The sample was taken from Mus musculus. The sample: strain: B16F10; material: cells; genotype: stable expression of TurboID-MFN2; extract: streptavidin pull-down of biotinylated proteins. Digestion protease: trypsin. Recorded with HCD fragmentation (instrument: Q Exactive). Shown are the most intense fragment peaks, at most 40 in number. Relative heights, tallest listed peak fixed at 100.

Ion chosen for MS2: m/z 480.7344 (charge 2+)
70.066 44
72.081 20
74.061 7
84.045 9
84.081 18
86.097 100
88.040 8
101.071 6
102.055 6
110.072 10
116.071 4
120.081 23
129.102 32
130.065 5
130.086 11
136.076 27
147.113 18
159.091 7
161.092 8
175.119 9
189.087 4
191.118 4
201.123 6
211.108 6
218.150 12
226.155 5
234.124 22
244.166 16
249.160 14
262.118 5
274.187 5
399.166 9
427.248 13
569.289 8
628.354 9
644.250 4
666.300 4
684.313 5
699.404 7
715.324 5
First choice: LYDIDVAK and an aluminium ion in place of three protons (+23.958 Da), position not fixed by the fragments (confidence 0.90)
Protein's organism: Mus musculus
Ion assignments:
86.097  immonium L/I
129.102  y1-H2O
136.076  immonium Y
72.081  immonium V
147.113  y1
84.081  immonium K-NH3
249.160  a2
218.150  y2
130.086  y1-NH3
569.289  y5
88.040  immonium D
201.123  y2-NH3
684.313  y6
666.300  y6-H2O
644.250  b5